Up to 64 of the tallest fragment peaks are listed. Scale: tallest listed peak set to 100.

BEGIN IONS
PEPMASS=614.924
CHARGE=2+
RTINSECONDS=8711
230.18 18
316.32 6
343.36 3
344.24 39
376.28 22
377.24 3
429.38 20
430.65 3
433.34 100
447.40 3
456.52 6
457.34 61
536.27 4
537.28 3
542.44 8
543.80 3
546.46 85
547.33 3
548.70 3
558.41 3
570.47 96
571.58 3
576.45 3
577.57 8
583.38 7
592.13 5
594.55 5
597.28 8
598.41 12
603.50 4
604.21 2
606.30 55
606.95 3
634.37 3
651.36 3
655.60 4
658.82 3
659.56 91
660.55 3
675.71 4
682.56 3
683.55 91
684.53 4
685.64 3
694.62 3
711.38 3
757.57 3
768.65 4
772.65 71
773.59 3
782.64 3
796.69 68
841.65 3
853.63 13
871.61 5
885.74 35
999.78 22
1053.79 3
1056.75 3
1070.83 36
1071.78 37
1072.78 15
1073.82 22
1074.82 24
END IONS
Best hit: (+229.16)-NLLLLGK(+229.16) (0.90); or (+229.16)-NLLILGK(+229.16) (0.10)
Leucine and isoleucine cannot be told apart here.
PTMs: a TMT 6/10/11-plex tag on the N-terminus and a TMT 6/10/11-plex tag on K7
Elemental formula: C52[13C]8H107N11[15N]2O13
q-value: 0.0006
Observed mass: 1227.833 Da
Order not fixed by the main ion series: none
Peak identities for the first candidate: {"y1 +K(+229.16)": 376.28, "y2 +G": 433.34, "y3 +L": 546.46, "y4 +L": 659.56, "y5 +L": 772.65, "y6 +L": 885.74, "b1 +(+229.16)-N": 344.24, "b2 +L": 457.34, "b3 +L": 570.47, "b4 +L": 683.55, "b5 +L": 796.69, "b6 +G": 853.63, "a1": 316.32, "a2": 429.38, "a3": 542.44, "a5": 768.65, "parent-H2O²⁺": 606.30, "y1 isotope": 377.24, "y3 isotope": 547.33, "b3 isotope": 571.58, "y4 isotope": 660.55, "b4 isotope": 684.53, "y5 isotope": 773.59}

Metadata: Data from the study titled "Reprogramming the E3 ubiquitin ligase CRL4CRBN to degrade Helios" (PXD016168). Sample source (organism): Homo sapiens. Experimental condition: run type: fraction series; strain: Jurkat; material: cells; health: T-cell acute lymphoblastic leukemia cell line; time: 4 hours; tmt channels: vehicle (DMSO) x3, ALV1 1 µM, ALV2 1 µM; fraction: 18. The proteins underwent trypsin digestion. Fragmentation: CID; instrument: Orbitrap Fusion Lumos. Fragment m/z values are accurate only to about 0.5.